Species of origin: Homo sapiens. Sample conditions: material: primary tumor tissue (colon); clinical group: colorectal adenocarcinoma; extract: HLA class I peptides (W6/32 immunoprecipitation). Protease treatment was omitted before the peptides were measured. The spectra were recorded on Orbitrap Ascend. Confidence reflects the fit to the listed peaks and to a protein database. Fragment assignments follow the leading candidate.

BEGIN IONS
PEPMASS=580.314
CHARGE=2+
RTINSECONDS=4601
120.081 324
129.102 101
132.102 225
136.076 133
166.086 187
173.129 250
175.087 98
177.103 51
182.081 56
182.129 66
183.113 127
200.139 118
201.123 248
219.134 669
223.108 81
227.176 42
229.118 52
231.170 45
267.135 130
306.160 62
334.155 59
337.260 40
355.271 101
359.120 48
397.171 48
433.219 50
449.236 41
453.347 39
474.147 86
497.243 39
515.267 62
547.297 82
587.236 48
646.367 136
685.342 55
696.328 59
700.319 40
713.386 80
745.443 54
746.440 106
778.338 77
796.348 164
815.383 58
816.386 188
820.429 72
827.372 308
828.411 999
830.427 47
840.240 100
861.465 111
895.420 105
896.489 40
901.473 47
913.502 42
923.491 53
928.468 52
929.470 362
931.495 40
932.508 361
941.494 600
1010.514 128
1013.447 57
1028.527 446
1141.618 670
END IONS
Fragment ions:
| m/z | ion |
|---|---|
| 132.102 | y1 |
| 219.134 | y2 |
| 355.271 | b3 |
| 713.386 | b6 |
| 828.411 | b7 |
| 941.494 | b8 |
| 1028.527 | b9 |
| 201.123 | y2-H2O |
| 337.260 | b3-H2O |
| 923.491 | b8-H2O |
| 1010.514 | b9-H2O |
| 913.502 | a8 |
| 359.120 | DDQ internal |
| 474.147 | DDQD internal |
ID: KLIDDQDISI [very high, 99%]
Monoisotopic mass: 1158.6132 Da; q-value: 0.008; Source protein: Spatacsin (SPG11, Q96JI7); Protein positions: 140-149; Order taken from the database: K1-I3, D4-Q6